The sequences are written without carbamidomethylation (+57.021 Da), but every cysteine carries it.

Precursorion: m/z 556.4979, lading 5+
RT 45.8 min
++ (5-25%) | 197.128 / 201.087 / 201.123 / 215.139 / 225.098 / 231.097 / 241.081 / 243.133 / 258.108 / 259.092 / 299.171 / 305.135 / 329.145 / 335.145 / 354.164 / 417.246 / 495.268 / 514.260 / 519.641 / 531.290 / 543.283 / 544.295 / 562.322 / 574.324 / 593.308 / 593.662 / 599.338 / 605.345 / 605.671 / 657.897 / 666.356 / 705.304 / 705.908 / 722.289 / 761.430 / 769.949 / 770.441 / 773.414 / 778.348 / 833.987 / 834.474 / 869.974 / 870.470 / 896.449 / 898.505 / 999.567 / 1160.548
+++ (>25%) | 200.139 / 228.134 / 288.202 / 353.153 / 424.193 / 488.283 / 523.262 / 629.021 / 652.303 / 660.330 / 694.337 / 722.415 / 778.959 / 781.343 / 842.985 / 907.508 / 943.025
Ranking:
  HSQAVEELAEQLEQTKRVKANLEK (almost certain)
Modified residues: none | Formula: C118H200N36O41 | Monoisotopic mass: 2777.4672 Da | Bonds covered: 13 of 23 | Protein's organism: Homo sapiens | Precursor neutral mass: 2777.453 Da
Fragment annotation: 200.14 -> internal KA, 201.09 -> internal AE, 215.14 -> internal EL-CO, 225.10 -> b2, 228.13 -> internal NL, 231.10 -> internal EE-CO, 241.08 -> internal EE-H2O, 243.13 -> internal EL, 258.11 -> internal EQ, 259.09 -> internal EE, 299.17 -> internal QAV, 329.15 -> internal AEQ, 335.15 -> b3-H2O, 353.15 -> b3, 424.19 -> b4, 495.27 -> a5, 519.64 -> y13+++, 523.26 -> b5, 562.32 -> y14+++, 574.32 -> y5, 605.35 -> y15+++, 629.02 -> y16+++, 652.30 -> b6, 657.90 -> y11++, 722.42 -> y12++, 769.95 -> y13-H2O++, 770.44 -> y13-NH3++, 778.96 -> y13++, 781.34 -> b7, 833.99 -> y14-H2O++, 834.47 -> y14-NH3++, 842.99 -> y14++, 898.51 -> y15-H2O++, 907.51 -> y15++, 943.03 -> y16++, 999.57 -> y17++

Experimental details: Species of origin: Homo sapiens. Protein cleavage by trypsin. Peptides were fragmented with HCD.